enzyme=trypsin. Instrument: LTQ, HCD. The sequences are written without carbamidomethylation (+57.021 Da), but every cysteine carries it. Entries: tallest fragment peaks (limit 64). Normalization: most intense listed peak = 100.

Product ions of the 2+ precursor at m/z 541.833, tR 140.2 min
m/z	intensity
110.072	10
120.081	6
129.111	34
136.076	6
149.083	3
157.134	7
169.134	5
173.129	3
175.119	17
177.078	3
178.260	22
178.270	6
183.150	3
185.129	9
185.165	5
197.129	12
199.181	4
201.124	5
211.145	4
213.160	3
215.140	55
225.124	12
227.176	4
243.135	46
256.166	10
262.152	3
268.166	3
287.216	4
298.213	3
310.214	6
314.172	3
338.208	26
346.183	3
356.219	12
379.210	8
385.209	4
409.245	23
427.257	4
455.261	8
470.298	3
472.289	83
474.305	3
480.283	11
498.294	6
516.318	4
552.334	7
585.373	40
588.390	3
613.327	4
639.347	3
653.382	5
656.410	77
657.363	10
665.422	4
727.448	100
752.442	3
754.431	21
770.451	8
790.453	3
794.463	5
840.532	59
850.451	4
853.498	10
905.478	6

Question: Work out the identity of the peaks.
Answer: 175.12 (y_1 +R), 472.29 (y_4 +PSL), 585.37 (y_5 +L), 656.41 (y_6 +A), 727.45 (y_7 +A), 840.53 (y_8 +L), 243.14 (b_2 +EL), 356.22 (b_3 +L), 427.26 (b_4 +A), 498.29 (b_5 +A), 455.26 (y_4-NH3), 225.12 (b_2-H2O), 338.21 (b_3-H2O), 409.25 (b_4-H2O), 480.28 (b_5-H2O), 215.14 (a_2), 470.30 (a_5), 157.13 (int(LA-CO)), 173.13 (int(SL-CO)), 183.15 (int(LP-CO)), 185.13 (int(LA)), 199.18 (int(LL-CO)), 201.12 (int(SL)), 211.15 (int(LP)), 227.18 (int(LL)), 256.17 (int(LAA)), 298.21 (int(LLA))

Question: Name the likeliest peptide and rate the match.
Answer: ELLAALPSLR, 0.99

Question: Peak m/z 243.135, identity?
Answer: Ion: b_2. m/z: 243.135. Corresponds to the first 2 residues (EL), charge 1+.

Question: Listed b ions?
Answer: b2, b3, b4 and b5.

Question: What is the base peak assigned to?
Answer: The identity of the m/z 727.448 peak is y_7: the last 7 residues (AALPSLR), charge 1+.

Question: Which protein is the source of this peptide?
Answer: RNA polymerase sigma factor (rpoE4, Q2K549), residues 12 to 21.